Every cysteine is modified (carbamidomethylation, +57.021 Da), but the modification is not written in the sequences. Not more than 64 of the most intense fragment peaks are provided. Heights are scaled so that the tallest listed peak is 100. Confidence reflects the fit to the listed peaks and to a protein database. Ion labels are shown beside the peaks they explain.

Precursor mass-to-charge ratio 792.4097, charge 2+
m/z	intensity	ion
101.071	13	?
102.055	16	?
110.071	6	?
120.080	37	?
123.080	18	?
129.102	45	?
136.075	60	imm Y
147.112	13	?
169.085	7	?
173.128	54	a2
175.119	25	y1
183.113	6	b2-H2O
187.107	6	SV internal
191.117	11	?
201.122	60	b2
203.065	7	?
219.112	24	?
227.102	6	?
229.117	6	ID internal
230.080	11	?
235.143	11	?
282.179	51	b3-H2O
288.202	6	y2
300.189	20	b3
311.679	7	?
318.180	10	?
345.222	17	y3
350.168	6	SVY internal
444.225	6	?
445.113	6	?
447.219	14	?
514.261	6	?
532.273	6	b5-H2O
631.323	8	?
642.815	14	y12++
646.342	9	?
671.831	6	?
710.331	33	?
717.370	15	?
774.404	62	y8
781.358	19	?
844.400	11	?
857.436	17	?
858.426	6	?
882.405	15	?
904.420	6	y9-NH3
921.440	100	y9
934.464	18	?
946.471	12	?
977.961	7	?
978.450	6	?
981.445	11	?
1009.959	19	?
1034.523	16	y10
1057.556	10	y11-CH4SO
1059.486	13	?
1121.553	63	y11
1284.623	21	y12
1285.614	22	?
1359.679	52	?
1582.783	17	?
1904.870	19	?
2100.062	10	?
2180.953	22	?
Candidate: ISVYSIM[Oxidation]GGSIDGLR, probability 99%
Modified residues: oxidation on M7 | Elemental formula: C68H114N18O23S | Error: +1.5 ppm | Bonds covered: 9 of 14 | Organism: Mus musculus | Measured neutral mass: 1582.805 Da | Stretches of unproven order: I1-S2, G8-D12

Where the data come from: Species in the dataset: Homo sapiens and Mus musculus. The study asks how polyglutamine-expanded huntingtin disrupts translation, leading to ribosome pausing, collisions and eIF5A depletion in Huntington's disease models. Proteomics was done on isolated polysomes, including RNase-digested polysomes, and on detergent-resistant aggregate fractions from HD mouse brain and cultured cells. Recorded for this sample: method: HCD, Orbitrap MS/MS peak list (MaxQuant). Digest: trypsin. These are deconvoluted peaks, so an ion of higher charge, the precursor included, can appear at its 1+ m/z.